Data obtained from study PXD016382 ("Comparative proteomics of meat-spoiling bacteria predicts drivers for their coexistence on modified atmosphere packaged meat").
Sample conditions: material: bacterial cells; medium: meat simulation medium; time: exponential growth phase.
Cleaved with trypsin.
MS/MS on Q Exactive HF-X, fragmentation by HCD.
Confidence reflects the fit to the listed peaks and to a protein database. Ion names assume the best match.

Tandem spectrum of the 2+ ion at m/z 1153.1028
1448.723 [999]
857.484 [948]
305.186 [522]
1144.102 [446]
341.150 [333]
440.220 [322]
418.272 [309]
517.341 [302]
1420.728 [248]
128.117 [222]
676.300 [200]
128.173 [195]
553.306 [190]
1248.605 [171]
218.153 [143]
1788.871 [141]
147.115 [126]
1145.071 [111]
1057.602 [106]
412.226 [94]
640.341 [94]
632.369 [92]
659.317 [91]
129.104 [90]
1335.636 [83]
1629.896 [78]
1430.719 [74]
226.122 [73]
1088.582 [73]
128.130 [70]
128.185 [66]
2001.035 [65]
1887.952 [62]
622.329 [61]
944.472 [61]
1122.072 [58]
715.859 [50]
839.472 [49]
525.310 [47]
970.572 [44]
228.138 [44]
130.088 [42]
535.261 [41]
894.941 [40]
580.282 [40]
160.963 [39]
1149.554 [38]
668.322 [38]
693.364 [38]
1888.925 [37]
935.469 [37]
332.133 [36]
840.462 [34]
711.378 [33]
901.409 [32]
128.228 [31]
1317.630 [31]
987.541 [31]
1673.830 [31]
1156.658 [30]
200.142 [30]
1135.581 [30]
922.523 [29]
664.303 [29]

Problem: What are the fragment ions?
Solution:
mz,ion
147.115,y1 +K
218.153,y2 +A
305.186,y3 +S
418.272,y4 +I
517.341,y5 +V
632.369,y6 +D
857.484,y8 +PQ
970.572,y9 +I
1057.602,y10 +S
1629.896,y16
987.541,y19^2+ +MGR
1088.582,y21^2+ +AM
332.133,b3 +EAM
676.300,b6 +MGR
901.409,b9 +PGA
1248.605,b12 +TFV
1335.636,b13 +S
668.322,b13^2+
1448.723,b14 +I
1673.830,b16 +PQ
1788.871,b17 +D
894.941,b17^2+
944.472,b18^2+ +V
2001.035,b19 +I
129.104,y1-H2O
130.088,y1-NH3
200.142,y2-H2O
839.472,y8-H2O
840.462,y8-NH3
1317.630,b13-H2O
659.317,b13-H2O^2+
1430.719,b14-H2O
715.859,b14-H2O^2+
935.469,b18-H2O^2+
1420.728,a14
1144.102,prec-H2O^2+
226.122,internal PQ
341.150,internal PQD
440.220,internal PQDV
553.306,internal PQDVI
640.341,internal PQDVIS

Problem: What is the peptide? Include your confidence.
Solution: EAMMGRPGATFVSIPQDVISAK
Confidence: 0.99

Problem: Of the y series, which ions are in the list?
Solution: y1, y2, y3, y4, y5, y6, y8, y9, y10, y16, y19 and y21.

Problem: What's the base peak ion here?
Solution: m/z 1448.723 corresponds to b14, i.e. the first 14 residues (EAMMGRPGATFVSI), charge 1+.

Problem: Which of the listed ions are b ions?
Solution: b3, b6, b9, b12, b13, b14, b16, b17, b18 and b19.